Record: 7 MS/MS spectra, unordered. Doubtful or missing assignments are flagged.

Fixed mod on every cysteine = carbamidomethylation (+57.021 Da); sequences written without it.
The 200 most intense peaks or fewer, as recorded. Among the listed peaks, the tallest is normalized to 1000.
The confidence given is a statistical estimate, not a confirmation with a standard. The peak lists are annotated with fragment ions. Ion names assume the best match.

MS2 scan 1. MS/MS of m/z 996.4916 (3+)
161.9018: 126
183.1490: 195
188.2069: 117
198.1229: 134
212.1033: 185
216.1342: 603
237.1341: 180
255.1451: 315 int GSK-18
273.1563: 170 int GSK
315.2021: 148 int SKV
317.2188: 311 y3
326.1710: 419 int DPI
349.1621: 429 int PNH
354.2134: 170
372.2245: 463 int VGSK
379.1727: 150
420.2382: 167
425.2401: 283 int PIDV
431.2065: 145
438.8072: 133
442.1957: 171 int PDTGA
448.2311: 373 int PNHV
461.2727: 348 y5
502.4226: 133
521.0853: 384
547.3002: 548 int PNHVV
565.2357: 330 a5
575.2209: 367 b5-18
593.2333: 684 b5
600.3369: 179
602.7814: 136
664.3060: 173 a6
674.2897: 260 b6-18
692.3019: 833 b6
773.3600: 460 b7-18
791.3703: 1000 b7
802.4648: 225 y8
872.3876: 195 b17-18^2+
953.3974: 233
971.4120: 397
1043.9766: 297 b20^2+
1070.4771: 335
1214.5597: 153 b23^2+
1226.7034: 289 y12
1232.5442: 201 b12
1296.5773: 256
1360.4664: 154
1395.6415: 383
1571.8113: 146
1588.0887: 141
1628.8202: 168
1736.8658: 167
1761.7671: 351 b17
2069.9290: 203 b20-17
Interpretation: EDPNHVVPDTGAKGDNDPIDVIEVGSKVA
Conf.: strong
Molecular formula: C127H203N35O48
Bonds covered: 10 of 28
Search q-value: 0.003
Source protein: Inorganic pyrophosphatase 1 (pyp-1, Q18680)
Observed mass: 2986.453 Da

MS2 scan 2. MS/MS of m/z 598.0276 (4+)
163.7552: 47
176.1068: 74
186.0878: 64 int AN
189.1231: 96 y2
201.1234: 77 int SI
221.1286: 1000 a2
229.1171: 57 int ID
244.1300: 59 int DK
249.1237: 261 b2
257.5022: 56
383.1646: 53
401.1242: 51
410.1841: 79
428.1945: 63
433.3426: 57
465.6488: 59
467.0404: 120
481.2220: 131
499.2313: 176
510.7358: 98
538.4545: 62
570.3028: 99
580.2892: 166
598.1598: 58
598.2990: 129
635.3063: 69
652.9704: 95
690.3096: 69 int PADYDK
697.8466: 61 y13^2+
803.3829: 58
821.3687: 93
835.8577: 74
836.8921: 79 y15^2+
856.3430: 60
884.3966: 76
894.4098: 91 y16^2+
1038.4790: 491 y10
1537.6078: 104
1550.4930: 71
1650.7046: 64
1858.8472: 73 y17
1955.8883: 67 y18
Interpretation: TFANPADYDKIDPSDNVSIVGL with a calcium ion in place of two protons (+37.947 Da) (unlocalised)
Conf.: weak
Observed mass: 2388.081 Da

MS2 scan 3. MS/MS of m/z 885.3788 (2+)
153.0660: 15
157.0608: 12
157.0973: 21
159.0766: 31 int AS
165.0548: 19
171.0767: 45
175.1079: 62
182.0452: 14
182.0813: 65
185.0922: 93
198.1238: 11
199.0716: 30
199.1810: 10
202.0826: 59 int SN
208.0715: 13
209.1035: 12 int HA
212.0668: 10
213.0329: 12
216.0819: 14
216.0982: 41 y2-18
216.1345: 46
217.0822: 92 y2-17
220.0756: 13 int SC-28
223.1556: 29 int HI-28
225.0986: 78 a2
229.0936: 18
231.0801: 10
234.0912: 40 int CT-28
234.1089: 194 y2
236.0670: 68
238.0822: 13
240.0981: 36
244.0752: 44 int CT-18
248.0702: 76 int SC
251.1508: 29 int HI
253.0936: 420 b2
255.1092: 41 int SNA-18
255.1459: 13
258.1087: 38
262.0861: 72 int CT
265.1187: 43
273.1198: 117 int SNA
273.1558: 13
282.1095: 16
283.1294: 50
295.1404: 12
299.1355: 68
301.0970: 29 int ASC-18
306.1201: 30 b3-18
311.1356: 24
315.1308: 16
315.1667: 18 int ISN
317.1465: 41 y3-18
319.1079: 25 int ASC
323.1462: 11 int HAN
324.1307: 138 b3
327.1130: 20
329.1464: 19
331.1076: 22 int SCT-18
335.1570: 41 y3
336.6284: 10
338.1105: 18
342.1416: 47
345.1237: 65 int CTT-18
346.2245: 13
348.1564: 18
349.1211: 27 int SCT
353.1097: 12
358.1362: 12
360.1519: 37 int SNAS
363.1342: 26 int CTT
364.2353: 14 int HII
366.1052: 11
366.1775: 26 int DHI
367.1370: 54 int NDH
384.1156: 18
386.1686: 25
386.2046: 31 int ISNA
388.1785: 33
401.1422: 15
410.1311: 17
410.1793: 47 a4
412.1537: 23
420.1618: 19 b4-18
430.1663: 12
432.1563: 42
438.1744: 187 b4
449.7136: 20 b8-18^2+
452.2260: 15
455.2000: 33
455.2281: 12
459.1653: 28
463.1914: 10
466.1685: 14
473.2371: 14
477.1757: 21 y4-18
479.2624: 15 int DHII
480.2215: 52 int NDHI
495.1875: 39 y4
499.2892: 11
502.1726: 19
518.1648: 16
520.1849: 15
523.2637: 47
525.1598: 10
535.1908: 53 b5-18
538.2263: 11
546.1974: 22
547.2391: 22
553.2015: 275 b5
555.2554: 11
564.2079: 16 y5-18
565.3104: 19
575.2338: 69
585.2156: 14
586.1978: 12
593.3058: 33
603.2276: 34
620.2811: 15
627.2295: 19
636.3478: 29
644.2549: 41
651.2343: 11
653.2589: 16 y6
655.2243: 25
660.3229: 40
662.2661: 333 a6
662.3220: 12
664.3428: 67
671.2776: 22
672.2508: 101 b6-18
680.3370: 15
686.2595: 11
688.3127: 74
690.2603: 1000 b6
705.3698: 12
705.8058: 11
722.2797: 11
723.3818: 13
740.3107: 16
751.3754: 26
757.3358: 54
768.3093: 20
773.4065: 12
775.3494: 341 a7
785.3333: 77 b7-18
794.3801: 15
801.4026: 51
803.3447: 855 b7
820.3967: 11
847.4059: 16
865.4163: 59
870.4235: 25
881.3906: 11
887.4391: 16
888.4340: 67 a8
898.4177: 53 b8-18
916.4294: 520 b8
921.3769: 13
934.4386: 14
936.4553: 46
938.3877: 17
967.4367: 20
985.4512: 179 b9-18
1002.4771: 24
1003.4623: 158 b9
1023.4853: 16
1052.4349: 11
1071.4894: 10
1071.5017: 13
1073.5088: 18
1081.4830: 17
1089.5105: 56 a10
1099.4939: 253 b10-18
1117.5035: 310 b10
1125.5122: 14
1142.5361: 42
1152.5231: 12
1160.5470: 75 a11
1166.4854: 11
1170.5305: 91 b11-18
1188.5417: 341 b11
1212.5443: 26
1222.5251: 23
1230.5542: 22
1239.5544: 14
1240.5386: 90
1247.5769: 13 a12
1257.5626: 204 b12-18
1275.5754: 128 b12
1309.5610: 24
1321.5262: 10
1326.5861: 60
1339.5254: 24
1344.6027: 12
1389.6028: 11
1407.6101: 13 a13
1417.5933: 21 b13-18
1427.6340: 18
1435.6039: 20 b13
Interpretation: DHANDHIISNASCTTN
Conf.: very strong
Molecular formula: C69H108N24O29S
Bonds covered: 13 of 15
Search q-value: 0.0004
Observed mass: 1768.743 Da

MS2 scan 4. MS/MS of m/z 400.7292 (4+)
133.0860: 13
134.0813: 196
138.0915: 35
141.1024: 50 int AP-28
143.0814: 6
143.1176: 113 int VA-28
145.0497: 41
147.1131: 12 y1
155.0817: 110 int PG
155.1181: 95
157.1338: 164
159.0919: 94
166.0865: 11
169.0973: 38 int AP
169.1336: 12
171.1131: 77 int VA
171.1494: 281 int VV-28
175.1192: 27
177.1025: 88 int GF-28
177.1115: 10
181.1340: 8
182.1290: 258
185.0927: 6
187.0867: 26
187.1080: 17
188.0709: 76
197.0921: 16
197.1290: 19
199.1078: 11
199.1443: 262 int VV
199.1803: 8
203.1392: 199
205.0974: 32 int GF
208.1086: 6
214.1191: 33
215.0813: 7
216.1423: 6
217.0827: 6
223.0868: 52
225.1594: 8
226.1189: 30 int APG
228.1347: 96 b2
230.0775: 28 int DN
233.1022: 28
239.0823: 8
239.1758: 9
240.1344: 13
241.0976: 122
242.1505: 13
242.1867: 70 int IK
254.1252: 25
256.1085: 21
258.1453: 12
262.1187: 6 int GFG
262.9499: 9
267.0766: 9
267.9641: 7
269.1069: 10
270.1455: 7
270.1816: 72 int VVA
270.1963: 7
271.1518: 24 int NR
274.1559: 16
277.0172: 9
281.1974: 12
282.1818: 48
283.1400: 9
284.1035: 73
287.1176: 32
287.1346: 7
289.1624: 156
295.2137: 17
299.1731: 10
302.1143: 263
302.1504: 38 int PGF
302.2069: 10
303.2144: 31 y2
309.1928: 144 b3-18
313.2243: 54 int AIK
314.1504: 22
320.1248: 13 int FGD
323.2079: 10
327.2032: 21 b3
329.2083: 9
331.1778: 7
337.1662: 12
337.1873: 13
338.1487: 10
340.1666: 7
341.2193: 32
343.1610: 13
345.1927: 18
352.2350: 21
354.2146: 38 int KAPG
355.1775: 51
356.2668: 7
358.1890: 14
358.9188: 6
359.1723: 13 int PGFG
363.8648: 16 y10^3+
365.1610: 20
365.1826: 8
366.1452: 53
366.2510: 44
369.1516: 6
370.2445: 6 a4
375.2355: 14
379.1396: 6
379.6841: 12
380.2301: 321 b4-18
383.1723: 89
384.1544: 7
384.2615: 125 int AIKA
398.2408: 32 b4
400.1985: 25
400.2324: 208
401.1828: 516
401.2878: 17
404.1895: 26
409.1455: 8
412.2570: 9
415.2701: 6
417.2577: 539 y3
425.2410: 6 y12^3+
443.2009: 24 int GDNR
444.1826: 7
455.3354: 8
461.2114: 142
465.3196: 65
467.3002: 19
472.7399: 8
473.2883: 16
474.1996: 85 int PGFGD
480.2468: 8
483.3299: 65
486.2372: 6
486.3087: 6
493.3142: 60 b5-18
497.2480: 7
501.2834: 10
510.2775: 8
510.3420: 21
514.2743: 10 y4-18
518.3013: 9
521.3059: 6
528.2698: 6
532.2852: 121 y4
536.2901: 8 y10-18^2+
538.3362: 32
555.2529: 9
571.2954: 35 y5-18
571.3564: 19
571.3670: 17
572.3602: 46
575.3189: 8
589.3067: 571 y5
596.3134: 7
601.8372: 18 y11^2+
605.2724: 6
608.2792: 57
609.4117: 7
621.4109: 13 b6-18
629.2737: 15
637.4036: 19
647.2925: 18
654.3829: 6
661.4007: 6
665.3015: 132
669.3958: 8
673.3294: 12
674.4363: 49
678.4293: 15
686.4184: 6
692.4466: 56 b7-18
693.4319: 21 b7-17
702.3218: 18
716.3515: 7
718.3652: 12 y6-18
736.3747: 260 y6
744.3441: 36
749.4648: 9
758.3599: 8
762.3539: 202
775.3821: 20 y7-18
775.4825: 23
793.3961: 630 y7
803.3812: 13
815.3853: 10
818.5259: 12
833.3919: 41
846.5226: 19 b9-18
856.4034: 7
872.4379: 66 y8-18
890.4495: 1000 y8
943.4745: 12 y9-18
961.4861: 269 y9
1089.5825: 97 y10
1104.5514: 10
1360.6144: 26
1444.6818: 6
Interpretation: QVVAIKAPGFGDNRK
Conf.: very strong
Molecular formula: C71H118N22O20
Bonds covered: 13 of 14
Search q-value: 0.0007
Observed mass: 1598.888 Da

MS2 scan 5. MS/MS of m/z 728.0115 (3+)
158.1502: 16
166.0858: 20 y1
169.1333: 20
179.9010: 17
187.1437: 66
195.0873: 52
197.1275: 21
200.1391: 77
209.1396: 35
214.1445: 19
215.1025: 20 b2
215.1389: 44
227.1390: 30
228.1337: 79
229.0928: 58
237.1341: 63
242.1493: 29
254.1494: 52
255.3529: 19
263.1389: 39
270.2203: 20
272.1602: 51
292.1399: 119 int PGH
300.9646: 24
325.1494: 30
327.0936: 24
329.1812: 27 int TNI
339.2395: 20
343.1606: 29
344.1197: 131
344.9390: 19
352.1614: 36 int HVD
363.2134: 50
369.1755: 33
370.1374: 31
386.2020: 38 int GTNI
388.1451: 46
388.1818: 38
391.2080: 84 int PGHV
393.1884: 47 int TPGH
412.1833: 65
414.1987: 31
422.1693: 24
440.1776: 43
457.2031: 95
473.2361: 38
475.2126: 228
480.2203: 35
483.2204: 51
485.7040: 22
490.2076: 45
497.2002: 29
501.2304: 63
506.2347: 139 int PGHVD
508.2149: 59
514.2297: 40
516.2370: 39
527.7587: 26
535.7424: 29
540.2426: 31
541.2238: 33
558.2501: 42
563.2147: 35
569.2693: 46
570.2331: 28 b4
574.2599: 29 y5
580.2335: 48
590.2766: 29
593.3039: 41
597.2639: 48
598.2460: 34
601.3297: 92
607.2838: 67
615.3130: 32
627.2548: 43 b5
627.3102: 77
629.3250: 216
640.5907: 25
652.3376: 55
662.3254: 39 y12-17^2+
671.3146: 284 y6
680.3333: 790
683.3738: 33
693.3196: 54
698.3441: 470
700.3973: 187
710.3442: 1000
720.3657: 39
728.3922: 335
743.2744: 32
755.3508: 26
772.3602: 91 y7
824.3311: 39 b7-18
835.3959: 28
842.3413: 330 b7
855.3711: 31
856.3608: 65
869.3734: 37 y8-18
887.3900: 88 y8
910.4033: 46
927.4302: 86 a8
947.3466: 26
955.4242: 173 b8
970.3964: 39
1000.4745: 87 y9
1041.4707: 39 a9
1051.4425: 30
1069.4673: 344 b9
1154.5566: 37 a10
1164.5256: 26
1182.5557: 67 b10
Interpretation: VDW[Dioxidation]HGTNINIIDTPGHVDF
Conf.: strong
Molecular formula: C97H140N26O32
Bonds covered: 12 of 18
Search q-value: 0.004
Source protein: Elongation factor G, mitochondrial (gfm-1, Q9XV52)
Observed mass: 2181.013 Da

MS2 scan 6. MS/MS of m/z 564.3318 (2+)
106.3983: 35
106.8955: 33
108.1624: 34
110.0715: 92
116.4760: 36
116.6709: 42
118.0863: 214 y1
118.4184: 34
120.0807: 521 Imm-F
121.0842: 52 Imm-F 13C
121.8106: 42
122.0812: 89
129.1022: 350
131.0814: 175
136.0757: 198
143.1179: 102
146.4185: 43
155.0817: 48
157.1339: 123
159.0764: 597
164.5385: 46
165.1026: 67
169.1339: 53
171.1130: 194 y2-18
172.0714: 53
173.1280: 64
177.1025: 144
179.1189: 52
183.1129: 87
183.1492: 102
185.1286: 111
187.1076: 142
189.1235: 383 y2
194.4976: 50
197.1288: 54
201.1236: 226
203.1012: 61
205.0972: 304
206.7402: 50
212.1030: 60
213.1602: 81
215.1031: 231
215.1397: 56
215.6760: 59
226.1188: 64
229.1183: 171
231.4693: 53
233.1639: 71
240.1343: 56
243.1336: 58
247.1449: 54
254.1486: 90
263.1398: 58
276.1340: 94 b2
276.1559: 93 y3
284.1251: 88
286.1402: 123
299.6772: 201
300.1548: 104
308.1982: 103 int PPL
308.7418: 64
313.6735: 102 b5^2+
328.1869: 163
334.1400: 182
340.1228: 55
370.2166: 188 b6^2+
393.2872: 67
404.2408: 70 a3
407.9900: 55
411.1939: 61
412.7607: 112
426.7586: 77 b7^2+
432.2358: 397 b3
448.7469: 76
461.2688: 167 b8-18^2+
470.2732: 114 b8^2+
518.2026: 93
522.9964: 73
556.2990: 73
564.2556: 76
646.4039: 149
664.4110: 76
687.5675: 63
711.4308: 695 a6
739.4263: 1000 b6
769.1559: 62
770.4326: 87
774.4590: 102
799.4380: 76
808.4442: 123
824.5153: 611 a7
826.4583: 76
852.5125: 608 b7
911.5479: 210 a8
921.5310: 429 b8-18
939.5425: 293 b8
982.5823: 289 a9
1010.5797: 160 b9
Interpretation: FQRPPLISAV
Conf.: very strong
Molecular formula: C53H86N14O13
Bonds covered: 7 of 9
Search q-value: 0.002
Source protein: Putative H/ACA ribonucleoprotein complex subunit 4 (dkc-1, O17919)
Observed mass: 1126.649 Da

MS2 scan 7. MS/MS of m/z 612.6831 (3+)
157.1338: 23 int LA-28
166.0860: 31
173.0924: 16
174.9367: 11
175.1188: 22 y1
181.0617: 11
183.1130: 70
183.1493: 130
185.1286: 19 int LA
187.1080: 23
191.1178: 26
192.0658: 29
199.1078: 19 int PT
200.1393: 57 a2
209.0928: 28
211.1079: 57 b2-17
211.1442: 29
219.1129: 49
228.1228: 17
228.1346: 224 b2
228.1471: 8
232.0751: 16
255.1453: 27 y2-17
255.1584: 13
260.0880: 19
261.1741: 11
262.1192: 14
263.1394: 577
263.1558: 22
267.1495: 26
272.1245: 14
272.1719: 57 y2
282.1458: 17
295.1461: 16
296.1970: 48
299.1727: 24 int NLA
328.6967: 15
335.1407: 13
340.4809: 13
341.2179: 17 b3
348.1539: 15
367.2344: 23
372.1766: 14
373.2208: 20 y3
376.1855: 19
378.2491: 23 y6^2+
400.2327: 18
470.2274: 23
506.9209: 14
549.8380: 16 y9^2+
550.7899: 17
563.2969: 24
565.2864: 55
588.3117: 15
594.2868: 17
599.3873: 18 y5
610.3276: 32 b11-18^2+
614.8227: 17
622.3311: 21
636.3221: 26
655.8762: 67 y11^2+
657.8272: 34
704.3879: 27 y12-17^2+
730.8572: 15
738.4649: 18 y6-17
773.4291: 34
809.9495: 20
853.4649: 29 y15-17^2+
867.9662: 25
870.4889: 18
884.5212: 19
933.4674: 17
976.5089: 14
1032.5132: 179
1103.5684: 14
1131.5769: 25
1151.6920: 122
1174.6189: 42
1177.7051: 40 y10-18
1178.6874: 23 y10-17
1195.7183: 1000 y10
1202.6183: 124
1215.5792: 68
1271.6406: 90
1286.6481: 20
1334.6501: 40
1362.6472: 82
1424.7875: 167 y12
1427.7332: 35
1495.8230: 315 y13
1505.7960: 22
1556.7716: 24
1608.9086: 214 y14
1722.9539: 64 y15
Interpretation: LNLANDPTIERIITPR
Conf.: very strong
Molecular formula: C80H138N24O25
Bonds covered: 12 of 15
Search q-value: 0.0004
Observed mass: 1835.027 Da

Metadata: Sample from Caenorhabditis elegans. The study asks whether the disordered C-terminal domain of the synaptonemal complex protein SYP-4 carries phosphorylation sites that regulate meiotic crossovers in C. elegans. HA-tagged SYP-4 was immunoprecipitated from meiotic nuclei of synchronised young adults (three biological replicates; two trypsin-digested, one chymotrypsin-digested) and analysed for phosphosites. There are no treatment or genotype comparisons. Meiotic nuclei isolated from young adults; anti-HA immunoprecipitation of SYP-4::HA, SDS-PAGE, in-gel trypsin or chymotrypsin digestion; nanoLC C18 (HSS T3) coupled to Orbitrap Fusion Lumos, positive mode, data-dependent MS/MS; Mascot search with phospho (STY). Enzymatic digestion was performed using chymotrypsin.